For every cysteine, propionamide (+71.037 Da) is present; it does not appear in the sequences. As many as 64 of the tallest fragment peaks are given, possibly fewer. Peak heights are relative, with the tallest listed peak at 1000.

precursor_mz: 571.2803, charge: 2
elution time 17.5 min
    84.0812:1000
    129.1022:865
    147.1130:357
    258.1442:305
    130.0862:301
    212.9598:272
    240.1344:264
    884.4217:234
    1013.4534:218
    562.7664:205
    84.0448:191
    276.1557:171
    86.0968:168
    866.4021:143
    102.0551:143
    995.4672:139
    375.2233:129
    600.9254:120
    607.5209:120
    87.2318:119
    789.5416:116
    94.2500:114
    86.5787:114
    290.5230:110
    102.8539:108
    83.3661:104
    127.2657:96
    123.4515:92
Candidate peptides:
1) KEGM(diox)AAFVEK (0.85)
Mass error: -2.2 ppm | Protein: Enoyl-CoA hydratase, mitochondrial (ECHS1, Q58DM8) | Protein positions: 273-282 | Observed mass: 1140.546 Da
Ion assignments:
imm(K-NH3)	84.08
y1-H2O	129.10
y1	147.11
b2	258.14
y1-NH3	130.09
b2-H2O	240.13
y8	884.42
y9	1013.45
parent-NH3^2	562.77
imm(E-H2O)	84.04
y2	276.16
b8	866.40
imm(E)	102.06
b9	995.47
y3	375.22

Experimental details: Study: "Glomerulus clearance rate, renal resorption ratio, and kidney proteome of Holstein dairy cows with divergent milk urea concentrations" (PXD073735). Biological source: Bos taurus. Recorded for this sample: strain: German Holstein; material: kidney cortex and medulla; medium: total mixed ration, 15% crude protein. Digestion was done with trypsin. Tandem mass spectra were obtained on Q Exactive HF.